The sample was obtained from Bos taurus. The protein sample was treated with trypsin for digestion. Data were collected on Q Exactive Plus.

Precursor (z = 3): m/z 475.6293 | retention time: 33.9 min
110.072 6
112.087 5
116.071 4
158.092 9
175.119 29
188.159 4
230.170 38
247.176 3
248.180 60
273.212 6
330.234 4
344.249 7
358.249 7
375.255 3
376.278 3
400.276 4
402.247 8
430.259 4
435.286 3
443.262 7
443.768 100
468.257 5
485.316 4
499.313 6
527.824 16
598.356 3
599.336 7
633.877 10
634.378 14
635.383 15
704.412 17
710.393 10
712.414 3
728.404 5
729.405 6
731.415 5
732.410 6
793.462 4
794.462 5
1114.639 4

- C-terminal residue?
  R (arginine).

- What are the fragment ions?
  Imm-R-NH3 at 112.087, y1-NH3 at 158.092, y1 at 175.119, tag ion at 230.170, a1 at 330.234, b2++ at 358.249, b4++ at 435.286, b5++ at 499.313, b6++ at 527.824, y7 at 710.393

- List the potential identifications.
  - [TMT6plex]-QK[TMT6plex]PGQGPVR - near certain

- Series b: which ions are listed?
  b2, b4, b5 and b6.

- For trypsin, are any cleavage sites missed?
  None were missed.

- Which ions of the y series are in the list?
  y1 and y7.